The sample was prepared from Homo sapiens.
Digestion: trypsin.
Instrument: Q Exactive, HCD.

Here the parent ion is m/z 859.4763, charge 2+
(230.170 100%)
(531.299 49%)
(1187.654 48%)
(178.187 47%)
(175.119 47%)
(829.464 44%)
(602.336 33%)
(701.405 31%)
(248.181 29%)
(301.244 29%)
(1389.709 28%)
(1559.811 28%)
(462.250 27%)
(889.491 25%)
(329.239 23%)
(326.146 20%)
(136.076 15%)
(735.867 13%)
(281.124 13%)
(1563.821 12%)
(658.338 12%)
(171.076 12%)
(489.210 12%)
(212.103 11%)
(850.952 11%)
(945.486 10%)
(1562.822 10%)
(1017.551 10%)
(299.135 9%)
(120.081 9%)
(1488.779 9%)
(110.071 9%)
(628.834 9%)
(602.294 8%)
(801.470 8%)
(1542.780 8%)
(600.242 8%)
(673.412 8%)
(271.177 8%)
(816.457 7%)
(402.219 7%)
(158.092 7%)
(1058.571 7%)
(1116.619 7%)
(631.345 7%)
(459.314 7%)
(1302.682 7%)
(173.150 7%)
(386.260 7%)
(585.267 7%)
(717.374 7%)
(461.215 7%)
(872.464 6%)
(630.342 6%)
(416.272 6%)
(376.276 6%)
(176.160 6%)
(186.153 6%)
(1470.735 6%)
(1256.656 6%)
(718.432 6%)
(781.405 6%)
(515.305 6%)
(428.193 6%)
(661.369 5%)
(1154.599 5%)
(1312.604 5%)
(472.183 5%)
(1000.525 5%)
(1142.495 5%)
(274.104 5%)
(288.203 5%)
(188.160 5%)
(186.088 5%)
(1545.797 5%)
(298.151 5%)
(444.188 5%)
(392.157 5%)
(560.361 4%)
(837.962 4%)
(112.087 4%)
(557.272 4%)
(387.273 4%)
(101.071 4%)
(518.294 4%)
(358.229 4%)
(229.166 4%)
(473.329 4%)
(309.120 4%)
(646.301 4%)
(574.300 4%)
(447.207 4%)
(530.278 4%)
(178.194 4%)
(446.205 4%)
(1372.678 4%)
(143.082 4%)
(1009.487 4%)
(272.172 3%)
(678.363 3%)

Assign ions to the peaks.
175.119 = y1, 288.203 = y2, 889.491 = y7, 1017.551 = y8, 1116.619 = y9, 1187.654 = y10, 1302.682 = y11, 1389.709 = y12, 329.239 = b1, 416.272 = b2, 531.299 = b3, 602.336 = b4, 701.405 = b5, 829.464 = b6, 1154.599 = b9, 158.092 = y1-NH3, 271.177 = y2-NH3, 661.369 = y5-NH3, 872.464 = y7-NH3, 1000.525 = y8-NH3, 1372.678 = y12-NH3, 301.244 = a1, 673.412 = a5, 801.470 = a6, 274.104 = internal-SDA, 326.146 = internal-PNN, 392.157 = internal-NNY, 489.210 = internal-PNNY, 602.294 = internal-PNNYL, 101.071 = immonium Q, 112.087 = immonium R-NH3, 136.076 = immonium Y, 230.170 = intact tag

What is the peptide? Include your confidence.
  [TMT6plex]-VSDAVQPNNYLIR 99%

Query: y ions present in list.
y1, y2, y7, y8, y9, y10, y11 and y12.

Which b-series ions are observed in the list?
b1, b2, b3, b4, b5, b6 and b9.